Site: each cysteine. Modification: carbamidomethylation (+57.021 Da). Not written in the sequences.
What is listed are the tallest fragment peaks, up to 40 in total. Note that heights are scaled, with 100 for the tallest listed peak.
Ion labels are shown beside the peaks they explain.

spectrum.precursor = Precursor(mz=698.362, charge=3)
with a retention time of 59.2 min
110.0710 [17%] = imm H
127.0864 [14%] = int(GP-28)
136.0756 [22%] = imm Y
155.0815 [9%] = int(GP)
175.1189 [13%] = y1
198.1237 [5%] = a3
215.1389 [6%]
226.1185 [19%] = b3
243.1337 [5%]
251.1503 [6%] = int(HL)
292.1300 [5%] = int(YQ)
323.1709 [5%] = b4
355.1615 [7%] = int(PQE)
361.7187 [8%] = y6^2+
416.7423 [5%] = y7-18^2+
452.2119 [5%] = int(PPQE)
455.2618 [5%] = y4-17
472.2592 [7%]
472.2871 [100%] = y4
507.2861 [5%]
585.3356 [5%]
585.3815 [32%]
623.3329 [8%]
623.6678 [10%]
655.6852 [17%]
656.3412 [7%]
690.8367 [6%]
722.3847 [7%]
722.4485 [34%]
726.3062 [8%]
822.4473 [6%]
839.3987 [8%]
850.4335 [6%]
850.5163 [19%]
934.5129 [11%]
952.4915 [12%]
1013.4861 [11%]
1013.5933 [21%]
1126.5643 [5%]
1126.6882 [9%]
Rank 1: AGPPQENCLLYQHLPVTR
Reliability: 90%
Modifications: only the fixed ones | Monoisotopic mass: 2092.0524 Da | Share of listed intensity explained: 48% | Cleavages seen: 5 of 17 | Source protein: Laminin subunit alpha-3 (LAMA3, Q16787) | Position in protein: 884-901 | Precursor neutral mass: 2092.064 Da | Order not shown by the fragments: A1-P3, Q5-Q12, H13-L14, P15-T17

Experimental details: Origin (species): Homo sapiens. Recorded for this sample: clinical group: histologically normal; time: adult; material: lung; extract: SDS-PAGE gel protein fractionation; method: gel fractionation, LTQ Orbitrap Elite; fraction: 01. Ions fragmented via HCD.